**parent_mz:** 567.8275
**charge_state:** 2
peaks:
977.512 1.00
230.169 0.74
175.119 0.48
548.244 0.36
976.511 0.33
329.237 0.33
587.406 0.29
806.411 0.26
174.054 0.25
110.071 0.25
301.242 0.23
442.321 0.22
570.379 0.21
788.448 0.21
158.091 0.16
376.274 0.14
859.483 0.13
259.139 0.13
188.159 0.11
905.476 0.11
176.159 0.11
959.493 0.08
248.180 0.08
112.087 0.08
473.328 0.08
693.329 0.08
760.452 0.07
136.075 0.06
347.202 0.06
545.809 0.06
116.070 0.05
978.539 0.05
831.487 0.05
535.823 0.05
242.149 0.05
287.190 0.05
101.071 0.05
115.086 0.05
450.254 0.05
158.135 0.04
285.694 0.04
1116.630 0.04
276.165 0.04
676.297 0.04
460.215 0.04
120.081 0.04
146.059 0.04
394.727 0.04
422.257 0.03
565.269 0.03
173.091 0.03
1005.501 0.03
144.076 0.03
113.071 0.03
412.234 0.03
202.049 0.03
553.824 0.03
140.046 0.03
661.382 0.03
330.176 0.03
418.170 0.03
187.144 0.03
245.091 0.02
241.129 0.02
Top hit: [TMT6plex]-VIQW[Dioxidation]ATR, 0.90
Molecular formula: C48[13C]4H84N13[15N]O14
Monoisotopic mass: 1133.6396 Da
Precursor error: +0.7 ppm
Bonds covered: 6 of 6
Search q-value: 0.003
Source protein: S-phase kinase-associated protein 1 (NEMVEDRAFT_v1g164893, A7S0E4)
Location: 57-63
Observed mass: 1133.640 Da
Stretches of unproven order: none
Explained peaks:
- whole tag, 230.17
- y1, 175.12
- y4-17, 548.24
- b1, 329.24
- y6, 806.41
- a1, 301.24
- b2, 442.32
- b3, 570.38
- b4, 788.45
- y1-17, 158.09
- b5, 859.48
- y2-17, 259.14
- immonium R-17, 112.09
- y5, 693.33
- a4, 760.45
- y3, 347.20
- a5, 831.49
- immonium Q, 101.07
- y2, 276.17
- y5-17, 676.30
- internal-IQW[Dioxidation], 460.22
- y4, 565.27
- y3-17, 330.18
- internal-QW[Dioxidation]A, 418.17

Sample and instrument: The specimen is from Nematostella vectensis. The sample: material: decellularized mesoglea (extracellular matrix). Proteins were subjected to digestion with trypsin. Acquisition instrument: Q Exactive.